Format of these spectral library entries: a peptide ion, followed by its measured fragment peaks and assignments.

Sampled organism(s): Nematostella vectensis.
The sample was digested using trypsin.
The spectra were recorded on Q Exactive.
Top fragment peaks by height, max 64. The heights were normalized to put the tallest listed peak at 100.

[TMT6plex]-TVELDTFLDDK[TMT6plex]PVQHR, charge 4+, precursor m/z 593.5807
	101.071(2%) "immonium Q"
	102.055(8%) "immonium E"
	103.054(4%)
	110.071(9%) "immonium H"
	120.081(100%) "immonium F"
	158.135(3%)
	169.133(3%) "PV-CO internal"
	171.076(3%)
	175.118(30%) "y1"
	176.159(5%)
	189.086(3%) "DT-CO internal"
	197.128(4%) "PV internal"
	199.071(6%) "DT-H2O internal"
	217.081(3%) "DT internal"
	221.128(11%) "TF-CO internal"
	229.117(8%) "VE internal"
	230.169(31%) "intact tag"
	233.164(6%)
	249.122(3%) "TF internal"
	252.145(3%)
	295.150(4%) "y2-NH3"
	312.154(3%)
	312.176(5%) "y2"
	313.242(2%)
	318.143(4%)
	330.269(3%)
	331.216(12%) "b1"
	346.138(2%)
	402.290(4%) "a2"
	430.285(25%) "b2"
	440.235(7%) "y3"
	473.291(3%) "DK[TMT6plex] internal"
	531.332(7%) "a3"
	539.303(4%) "y4"
	559.327(71%) "b3"
	588.317(9%) "DDK[TMT6plex] internal"
	619.328(2%) "y5-NH3"
	636.355(32%) "y5"
	644.415(2%) "a4"
	672.410(20%) "b4"
	701.400(4%) "LDDK[TMT6plex] internal"
	769.425(2%) "b5-H2O"
	787.437(44%) "b5"
	836.484(6%)
	844.459(4%)
	860.488(3%) "a6"
	870.473(19%) "b6-H2O"
	888.484(19%) "b6"
	951.510(3%)
	993.612(59%) "y6"
	1017.541(3%) "b7-H2O"
	1035.552(4%) "b7"
	1066.536(4%)
	1108.639(27%) "y7"
	1179.622(5%)
	1206.640(4%) "y8-NH3"
	1223.664(50%) "y8"
	1326.691(2%)
	1336.748(46%) "y9"
	1483.816(23%) "y10"
	1584.863(9%) "y11"
	1636.919(2%)
	1681.876(2%) "y12-H2O"
	1699.889(5%) "y12"
Reliability: 0.99

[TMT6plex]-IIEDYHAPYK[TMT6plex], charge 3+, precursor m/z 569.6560
	110.071(100%) "immonium H"
	136.075(12%) "immonium Y"
	141.102(1%)
	166.060(2%)
	176.159(2%)
	181.108(3%) "HA-CO internal"
	209.103(5%) "HA internal"
	230.169(11%) "intact tag"
	233.128(2%)
	273.133(3%) "YH-CO internal"
	284.102(2%)
	301.128(8%) "YH internal"
	315.258(3%) "a1"
	343.253(6%) "b1"
	372.165(4%) "YHA internal"
	376.274(19%) "y1"
	456.337(4%) "b2"
	539.337(12%) "y2"
	585.379(4%) "b3"
	602.406(1%)
	628.421(1%)
	635.386(2%)
	636.389(56%) "y3"
	699.403(2%)
	700.405(52%) "b4"
	707.426(15%) "y4"
	835.473(8%) "a5"
	862.465(2%)
	863.468(37%) "b5"
	954.521(2%)
	972.532(7%) "a6"
	1000.526(8%) "b6"
	1071.564(2%) "b7"
Reliability: 0.99

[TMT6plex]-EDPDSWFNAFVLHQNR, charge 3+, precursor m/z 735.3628
	103.055(2%)
	110.071(16%) "immonium H"
	120.081(100%) "immonium F"
	136.076(4%)
	158.092(5%) "y1-NH3"
	159.091(82%) "immonium W"
	175.118(12%) "y1"
	186.087(4%) "NA internal"
	191.117(2%) "AF-CO internal"
	213.086(2%) "DP internal"
	217.096(2%)
	219.112(3%) "AF internal"
	219.148(3%)
	230.169(5%) "intact tag"
	246.123(3%) "SW-CO internal"
	251.149(5%) "LH internal"
	262.118(11%) "FN internal"
	266.124(5%) "HQ internal"
	272.135(2%) "y2-NH3"
	274.117(3%) "SW internal"
	288.133(2%)
	289.161(5%) "y2"
	331.216(2%) "a1"
	333.154(7%) "FNA internal"
	359.211(5%) "b1"
	379.207(2%) "LHQ internal"
	400.192(4%) "y3-NH3"
	435.202(2%)
	474.238(40%) "b2"
	480.217(2%)
	494.246(2%)
	537.251(6%) "y4-NH3"
	554.278(33%) "y4"
	571.290(2%) "b3"
	650.335(5%) "y5-NH3"
	667.361(34%) "y5"
	686.317(28%) "b4"
	745.354(4%) "a5"
	749.404(2%) "y6-NH3"
	755.338(17%) "b5-H2O"
	766.429(25%) "y6"
	773.349(44%) "b5"
	830.371(2%)
	833.430(13%)
	842.369(2%)
	889.434(3%)
	896.471(2%) "y7-NH3"
	913.422(5%)
	913.498(22%) "y7"
	931.433(15%) "a6"
	941.417(13%) "b6-H2O"
	949.443(2%)
	959.427(26%) "b6"
	977.435(4%)
	984.534(13%) "y8"
	1048.636(2%)
	1081.549(4%) "y9-NH3"
	1089.510(2%)
	1098.576(17%) "y9"
	1106.495(5%) "b7"
	1109.547(2%)
	1220.537(5%) "b8"
	1245.644(5%) "y10"
	1291.575(12%) "b9"
Reliability: 0.99

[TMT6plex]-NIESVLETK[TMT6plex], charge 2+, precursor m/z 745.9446
	101.116(3%)
	110.071(30%)
	120.080(2%)
	133.043(5%)
	136.075(3%)
	140.047(4%)
	158.135(5%)
	159.091(2%)
	175.118(6%)
	175.156(2%)
	176.159(17%)
	188.159(11%)
	230.169(100%) "intact tag"
	247.196(3%)
	253.092(3%)
	273.211(4%)
	288.202(4%)
	301.242(7%)
	316.217(8%) "a1"
	329.238(17%)
	344.212(50%) "b1"
	376.274(33%) "y1"
	400.312(2%)
	428.305(11%)
	457.296(24%) "b2"
	477.322(36%) "y2"
	490.318(3%)
	515.337(11%)
	558.343(5%) "a3"
	586.338(34%) "b3"
	588.355(3%) "y3-H2O"
	596.395(3%)
	606.364(27%) "y3"
	614.405(5%)
	618.216(3%)
	632.419(3%)
	645.375(3%) "a4"
	655.358(6%) "b4-H2O"
	673.369(29%) "b4"
	719.448(27%) "y4"
	723.928(7%)
	733.399(6%)
	748.420(2%)
	754.428(8%) "b5-H2O"
	763.360(5%)
	772.437(28%) "b5"
	818.515(10%) "y5"
	820.382(7%)
	885.520(23%) "b6"
	905.547(26%) "y6"
	933.467(3%)
	1014.563(26%) "b7"
	1016.594(3%)
	1034.593(24%) "y7"
	1035.520(2%)
	1115.610(6%) "b8"
	1133.617(4%)
	1147.680(15%) "y8"
	1261.716(13%)
	1315.731(14%)
	1332.751(18%)
	1333.749(84%)
	1399.686(3%)
	1472.869(16%)
Reliability: 0.99

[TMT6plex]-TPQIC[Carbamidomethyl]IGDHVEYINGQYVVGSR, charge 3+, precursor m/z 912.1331
	110.071(100%) "immonium H"
	111.073(5%) "immonium H M+1"
	133.043(10%) "immonium C(cam)"
	136.075(7%) "immonium Y"
	140.047(8%)
	158.092(3%) "y1-NH3"
	175.118(13%) "y1"
	176.159(8%)
	188.159(3%)
	209.139(7%) "HV-CO internal"
	225.097(7%) "DH-CO internal"
	230.170(21%) "intact tag"
	236.066(4%)
	237.134(7%) "HV internal"
	253.092(4%) "DH internal"
	274.121(3%) "IC[Carbamidomethyl] internal"
	282.119(7%)
	287.191(6%)
	303.222(9%) "a1"
	307.104(3%)
	310.113(6%) "GDH internal"
	319.171(10%) "y3"
	331.217(26%) "b1"
	339.202(4%) "PQI internal"
	376.275(4%)
	400.229(3%) "y4-H2O"
	418.240(8%) "y4"
	446.168(4%) "C[Carbamidomethyl]IGD internal"
	499.233(3%) "PQIC[Carbamidomethyl] internal"
	517.308(4%) "y5"
	556.327(18%) "b3"
	623.284(3%)
	641.416(4%) "a4"
	669.411(22%) "b4"
	680.371(6%) "y6"
	686.438(3%)
	738.433(9%)
	784.363(5%)
	829.441(19%) "b5"
	851.518(3%)
	865.450(15%) "y8"
	942.525(10%) "b6"
	962.467(4%) "y9-NH3"
	979.493(29%) "y9"
	999.545(6%) "b7"
	1016.573(3%)
	1092.577(19%) "y10"
	1114.573(45%) "b8"
	1205.627(6%)
	1223.635(36%) "a9"
	1233.622(4%) "b9-H2O"
	1251.631(48%) "b9"
	1255.639(23%) "y11"
	1322.704(7%) "a10"
	1350.698(12%) "b10"
	1366.675(4%) "y12-H2O"
	1384.682(34%) "y12"
	1461.731(4%) "b11-H2O"
	1479.742(32%) "b11"
	1483.751(14%) "y13"
	1614.811(4%) "a12"
	1620.810(4%) "y14"
	1642.804(9%) "b12"
	2405.167(3%)
Reliability: 0.99

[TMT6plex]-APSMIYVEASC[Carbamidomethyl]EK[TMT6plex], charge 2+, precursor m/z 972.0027
	110.071(9%)
	122.036(4%)
	133.043(8%) "immonium C(cam)"
	136.075(5%) "immonium Y"
	138.054(25%)
	140.047(100%)
	141.102(4%)
	144.065(4%)
	150.054(11%)
	164.046(17%)
	168.065(28%)
	169.096(4%)
	175.118(9%)
	176.159(14%)
	182.057(12%)
	186.075(13%)
	188.159(7%)
	204.086(15%)
	230.169(82%) "intact tag"
	248.180(12%)
	266.078(15%)
	273.211(16%) "a1"
	284.088(9%)
	289.094(11%)
	301.206(30%) "b1"
	307.104(32%)
	316.132(6%) "PSM internal"
	325.115(22%)
	337.183(7%)
	351.198(7%)
	355.193(27%)
	359.211(9%)
	369.208(14%)
	376.274(17%) "y1"
	377.237(6%)
	464.269(5%)
	472.295(6%)
	476.306(4%)
	505.318(4%) "y2"
	513.251(5%)
	554.278(6%)
	573.306(6%)
	588.334(4%) "a4"
	616.330(11%) "b4"
	665.347(5%) "y3"
	701.419(4%) "a5"
	716.330(4%)
	729.413(7%) "b5"
	747.352(28%)
	752.378(7%) "y4"
	823.415(11%) "y5"
	860.436(6%)
	892.477(8%) "b6"
	952.458(10%) "y6"
	991.542(6%) "b7"
	1051.527(8%) "y7"
	1120.586(5%) "b8"
	1214.588(12%) "y8"
	1327.672(4%) "y9"
	1642.796(12%) "y12"
	1721.735(5%)
	1784.880(5%)
	1785.882(13%)
	1878.856(29%)
Reliability: 0.99